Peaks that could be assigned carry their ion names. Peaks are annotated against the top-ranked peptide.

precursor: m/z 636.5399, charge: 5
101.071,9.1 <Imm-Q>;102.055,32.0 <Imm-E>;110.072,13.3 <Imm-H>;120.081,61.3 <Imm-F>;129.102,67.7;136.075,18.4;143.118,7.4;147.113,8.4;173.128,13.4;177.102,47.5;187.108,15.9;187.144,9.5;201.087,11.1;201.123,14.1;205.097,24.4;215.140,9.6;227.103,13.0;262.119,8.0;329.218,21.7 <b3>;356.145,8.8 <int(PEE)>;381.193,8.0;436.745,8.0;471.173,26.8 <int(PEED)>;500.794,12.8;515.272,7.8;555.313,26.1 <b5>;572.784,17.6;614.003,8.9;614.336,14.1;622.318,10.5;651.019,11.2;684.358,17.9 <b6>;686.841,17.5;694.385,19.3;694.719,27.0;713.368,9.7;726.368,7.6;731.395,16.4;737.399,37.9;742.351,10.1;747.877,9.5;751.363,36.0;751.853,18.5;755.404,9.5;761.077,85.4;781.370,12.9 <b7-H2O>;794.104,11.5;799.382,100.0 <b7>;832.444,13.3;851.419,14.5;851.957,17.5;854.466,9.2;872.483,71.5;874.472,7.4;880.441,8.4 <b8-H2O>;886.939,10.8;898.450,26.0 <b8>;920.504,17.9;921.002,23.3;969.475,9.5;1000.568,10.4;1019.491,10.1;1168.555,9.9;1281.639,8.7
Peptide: KSLPEEDVAEIQHAEEFLIKPESKVAKL at M+1
Probability: 0.30
Next best: KSLPEEDVAEIQ[+0.9840]HAEEFLIKPESKVAKL (prob. 0.30)
Neutral mass: 3177.663 Da (M+1 peak)

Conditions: Species: Homo sapiens. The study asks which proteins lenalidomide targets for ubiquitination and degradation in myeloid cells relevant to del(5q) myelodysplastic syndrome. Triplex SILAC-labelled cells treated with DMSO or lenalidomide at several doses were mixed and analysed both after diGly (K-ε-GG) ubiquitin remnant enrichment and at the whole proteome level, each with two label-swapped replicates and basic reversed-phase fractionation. The sample: extract: diGly (K-epsilon-GG) ubiquitin remnant enrichment; method: triplex SILAC (light/medium/heavy), basic reversed-phase fractionation, Q Exactive; silac mix: light DMSO, medium lenalidomide 1 uM, heavy lenalidomide 10 uM; fraction: 7. Acquired with HCD fragmentation.